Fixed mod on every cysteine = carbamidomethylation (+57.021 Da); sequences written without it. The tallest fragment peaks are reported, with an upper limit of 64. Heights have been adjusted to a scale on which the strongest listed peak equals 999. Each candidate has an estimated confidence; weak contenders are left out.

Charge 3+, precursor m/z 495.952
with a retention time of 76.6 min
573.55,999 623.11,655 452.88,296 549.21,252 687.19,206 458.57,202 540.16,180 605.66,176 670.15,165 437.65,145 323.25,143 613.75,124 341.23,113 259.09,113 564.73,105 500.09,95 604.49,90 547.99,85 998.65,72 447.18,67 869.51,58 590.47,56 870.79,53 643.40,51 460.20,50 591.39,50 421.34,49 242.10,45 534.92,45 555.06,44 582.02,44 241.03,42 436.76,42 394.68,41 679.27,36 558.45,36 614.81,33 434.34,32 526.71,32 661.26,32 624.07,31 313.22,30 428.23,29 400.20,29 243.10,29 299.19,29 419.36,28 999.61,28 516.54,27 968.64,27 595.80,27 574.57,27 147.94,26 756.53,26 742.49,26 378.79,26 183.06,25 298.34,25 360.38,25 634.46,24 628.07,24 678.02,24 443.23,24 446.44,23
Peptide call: [Acetyl]-AKVPRNFKLLEE [0.99]
Formula: C68H112N18O19 | Monoisotopic mass: 1484.8351 Da | Protein: Ubiquitin-conjugating enzyme spm2 (spm2, O74983) | Measured neutral mass: 1484.834 Da
Peaks accounted for:
| m/z | ion |
|---|---|
| 147.94 | y1 |
| 242.10 | b2 |
| 259.09 | y2-H2O |
| 313.22 | a3 |
| 323.25 | b3-H2O |
| 341.23 | b3 |
| 428.23 | b7++ |
| 437.65 | y7-H2O++ |
| 458.57 | y11+++ |
| 549.21 | b9++ |
| 564.73 | y9-H2O++ or y9-NH3++ |
| 573.55 | y9++ |
| 605.66 | b10++ |
| 623.11 | y10++ |
| 670.15 | b11++ |
| 687.19 | y11++ |

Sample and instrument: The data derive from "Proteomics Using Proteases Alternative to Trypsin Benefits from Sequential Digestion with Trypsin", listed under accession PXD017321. Sample origin: Schizosaccharomyces pombe OY26. The study compares proteases alternative to trypsin (elastase, AspN, GluC, chymotrypsin, proteinase K), alone or in sequential digestion with trypsin, for protein identification and sequence coverage in fission yeast whole cell lysates. The runs deposited here are replicate digests of one lysate with AspN or GluC. The sample: strain: oy26; material: whole cell lysate; extract: in-gel digest with GluC. Proteins were cut into peptides with Glu-C. The peptide ions were fragmented by CID; the mass spectrometer was LTQ Orbitrap Elite. Fragment masses are of low resolution, good to about 0.5 m/z.